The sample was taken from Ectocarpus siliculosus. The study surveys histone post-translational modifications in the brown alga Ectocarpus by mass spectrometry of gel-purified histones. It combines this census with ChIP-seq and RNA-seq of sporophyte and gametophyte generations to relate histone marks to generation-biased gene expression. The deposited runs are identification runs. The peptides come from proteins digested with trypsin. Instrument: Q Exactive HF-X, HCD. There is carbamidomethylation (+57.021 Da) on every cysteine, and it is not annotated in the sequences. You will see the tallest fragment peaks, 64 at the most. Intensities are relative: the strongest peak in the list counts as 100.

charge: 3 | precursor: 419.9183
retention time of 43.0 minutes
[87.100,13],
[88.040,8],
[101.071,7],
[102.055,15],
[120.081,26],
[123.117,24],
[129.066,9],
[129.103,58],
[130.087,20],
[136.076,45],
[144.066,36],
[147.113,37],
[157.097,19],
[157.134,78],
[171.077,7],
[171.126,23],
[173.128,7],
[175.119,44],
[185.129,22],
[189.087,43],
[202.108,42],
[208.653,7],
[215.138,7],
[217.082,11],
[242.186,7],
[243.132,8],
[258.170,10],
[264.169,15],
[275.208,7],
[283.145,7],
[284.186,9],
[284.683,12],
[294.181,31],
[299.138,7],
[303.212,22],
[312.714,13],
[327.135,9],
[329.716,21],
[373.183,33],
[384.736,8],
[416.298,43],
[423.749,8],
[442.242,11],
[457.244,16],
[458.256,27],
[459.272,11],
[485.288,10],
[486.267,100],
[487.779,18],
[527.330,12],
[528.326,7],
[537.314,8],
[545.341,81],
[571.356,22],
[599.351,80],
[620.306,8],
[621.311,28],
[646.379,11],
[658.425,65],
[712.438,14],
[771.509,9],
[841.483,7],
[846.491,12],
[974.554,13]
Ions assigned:
  157.134 a2
  129.103 y1-H2O
  147.113 y1
  185.129 b2
  130.087 y1-NH3
  487.779 y9^2+
  102.055 E immonium
  974.554 y9
  846.491 y7
  646.379 y5
  459.272 y8^2+
  537.314 y10^2+
  423.749 y7^2+
  275.208 y2
Call: AIVGASLEEIKK - high
Mods: none | Formula: C56H100N14O18 | Intensity explained: 22% | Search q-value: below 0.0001 | Protein: Large ribosomal subunit protein eL24-related N-terminal domain-containing protein (Esi_0136_0063, D7FJT2) | Position in protein: 83-94 | Organism: Ectocarpus siliculosus | Precursor neutral mass: 1256.733 Da | Order not fixed by the main ion series: A1-I2, S6-L7, E8-I10
Another precursor seems to contribute: RDTLLLELKR (3+, m/z 419.59): y1 175.119, y2 303.212, b3 373.183, y3 416.298, b4 486.267, y4 545.341, b5 599.351, y5 658.425, b6 712.438, y6 771.509, b7 841.483